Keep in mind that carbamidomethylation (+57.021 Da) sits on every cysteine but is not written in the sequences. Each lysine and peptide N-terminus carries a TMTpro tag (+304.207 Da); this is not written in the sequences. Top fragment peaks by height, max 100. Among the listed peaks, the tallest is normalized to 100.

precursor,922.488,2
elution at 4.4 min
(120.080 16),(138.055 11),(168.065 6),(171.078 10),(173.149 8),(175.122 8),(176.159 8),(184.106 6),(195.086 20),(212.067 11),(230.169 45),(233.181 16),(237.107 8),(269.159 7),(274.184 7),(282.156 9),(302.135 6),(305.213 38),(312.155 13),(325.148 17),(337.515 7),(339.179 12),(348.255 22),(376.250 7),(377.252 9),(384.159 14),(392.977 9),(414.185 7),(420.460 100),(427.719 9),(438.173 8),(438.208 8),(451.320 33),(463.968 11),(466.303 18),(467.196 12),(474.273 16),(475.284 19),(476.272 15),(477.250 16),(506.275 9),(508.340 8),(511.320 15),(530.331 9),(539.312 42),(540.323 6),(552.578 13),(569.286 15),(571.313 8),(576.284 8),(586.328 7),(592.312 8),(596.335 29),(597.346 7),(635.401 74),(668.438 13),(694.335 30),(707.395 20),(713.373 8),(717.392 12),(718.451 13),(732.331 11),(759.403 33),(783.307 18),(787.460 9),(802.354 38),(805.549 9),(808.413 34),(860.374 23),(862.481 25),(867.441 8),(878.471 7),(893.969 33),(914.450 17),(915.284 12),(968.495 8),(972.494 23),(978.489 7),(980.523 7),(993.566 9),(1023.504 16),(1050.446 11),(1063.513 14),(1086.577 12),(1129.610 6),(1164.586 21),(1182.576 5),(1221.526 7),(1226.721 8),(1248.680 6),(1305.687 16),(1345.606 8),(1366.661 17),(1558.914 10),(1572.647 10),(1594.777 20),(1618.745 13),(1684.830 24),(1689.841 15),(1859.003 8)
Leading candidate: AYGYYTGEPSK
Estimated probability: 99%
Not ruled out: none found
Mods: only the fixed ones
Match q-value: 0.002
Precursor neutral mass: 1842.961 Da
Peptide ends: one end was not made by the enzyme
Order taken from the database: Y5-T6, G7-E8, P9-S10
Annotated peaks:
305.213,intact tag
348.255,a1
376.250,b1
451.320,y1
511.320,a2
539.312,b2
596.335,b3
635.401,y3
759.403,b4
1023.504,b6

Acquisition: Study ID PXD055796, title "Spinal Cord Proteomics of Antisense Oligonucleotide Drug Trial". The origin of the sample is Homo sapiens. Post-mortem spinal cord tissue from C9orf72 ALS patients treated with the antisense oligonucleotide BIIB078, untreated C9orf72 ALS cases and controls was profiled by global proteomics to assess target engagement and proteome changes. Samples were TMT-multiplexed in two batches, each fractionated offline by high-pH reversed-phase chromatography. The sample: run type: fraction series; material: spinal cord tissue; extract: high-pH reversed-phase peptide fraction; fraction: 86. Enzymatic digestion was performed using trypsin. Spectra were acquired by HCD fragmentation; the instrument was Orbitrap Astral.